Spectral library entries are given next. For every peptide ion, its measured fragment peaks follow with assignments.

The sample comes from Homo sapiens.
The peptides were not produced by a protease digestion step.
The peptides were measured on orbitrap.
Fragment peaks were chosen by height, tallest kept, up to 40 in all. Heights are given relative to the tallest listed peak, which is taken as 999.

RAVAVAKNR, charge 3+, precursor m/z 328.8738
BEGIN PEAKS
70.064:109
72.082:794 <Imm-V>
74.061:332
84.045:87
84.081:131 <Imm-K-NH3>
86.061:88
98.985:820
116.071:81
129.103:265
174.992:362
175.120:162 <y1>
176.989:170
185.092:85
187.108:68
214.157:63
244.651:116 <y4++>
252.997:74
267.134:76
285.182:176
289.163:189 <y2>
309.155:100
310.129:69
311.169:107
327.215:201 <b3>
370.257:187 <a4>
398.251:999 <b4>
417.257:358 <y3>
469.325:124 <a5>
471.267:68 <y4-NH3>
479.261:71
488.295:821 <y4>
497.320:292 <b5>
535.252:224
568.353:82 <b6>
585.233:70
587.365:118 <y5>
621.253:240
655.361:422
655.436:581
984.625:650
END PEAKS
Posterior probability: 0.99